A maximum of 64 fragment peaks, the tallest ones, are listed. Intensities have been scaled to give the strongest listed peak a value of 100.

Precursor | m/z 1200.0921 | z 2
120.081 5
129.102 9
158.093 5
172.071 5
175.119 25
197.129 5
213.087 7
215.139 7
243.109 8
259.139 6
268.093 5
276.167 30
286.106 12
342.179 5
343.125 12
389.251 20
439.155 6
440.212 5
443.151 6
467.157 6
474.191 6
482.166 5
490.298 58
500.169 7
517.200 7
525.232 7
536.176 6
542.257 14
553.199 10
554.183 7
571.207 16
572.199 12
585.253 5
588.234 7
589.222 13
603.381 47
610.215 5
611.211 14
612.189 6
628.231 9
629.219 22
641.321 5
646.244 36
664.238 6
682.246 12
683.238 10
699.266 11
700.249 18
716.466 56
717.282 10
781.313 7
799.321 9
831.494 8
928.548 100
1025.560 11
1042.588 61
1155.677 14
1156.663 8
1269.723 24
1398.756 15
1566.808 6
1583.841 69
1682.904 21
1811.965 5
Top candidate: [Acetyl]-SSSGNNGAVGQENINPDIITLTR, firm
Modified residues: acetylation on the N-terminus; Calculated mass: 2398.1724 Da; Error: -1.2 ppm; Share of listed intensity explained: 80%; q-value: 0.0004; Order taken from the database: S1-N6, G10-Q11
Fragment ions:
175.119  y1
276.167  y2
389.251  y3
490.298  y4
603.381  y5
716.466  y6
831.494  y7
928.548  y8
1042.588  y9
1155.677  y10
1269.723  y11
1398.756  y12
1583.841  y14
1682.904  y15
589.222  b6
646.244  b7
717.282  b8
158.093  y1-NH3
259.139  y2-NH3
1025.560  y9-NH3
1566.808  y14-NH3
286.106  b3-H2O
343.125  b4-H2O
571.207  b6-H2O
572.199  b6-NH3
628.231  b7-H2O
629.219  b7-NH3
699.266  b8-H2O
700.249  b8-NH3
799.321  b9-NH3
172.071  int(GN)
197.129  int(IT-H2O)
213.087  int(PD)
215.139  int(IT)
243.109  int(NGA)
342.179  int(NIN)
440.212  int(INPD)

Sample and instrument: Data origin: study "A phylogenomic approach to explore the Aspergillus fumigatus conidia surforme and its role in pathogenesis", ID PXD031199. Recorded for this sample: material: conidial surface peptides (trypsin shaving); medium: potato dextrose agar. Proteolytic enzyme: trypsin. Instrument for these spectra: Q Exactive HF.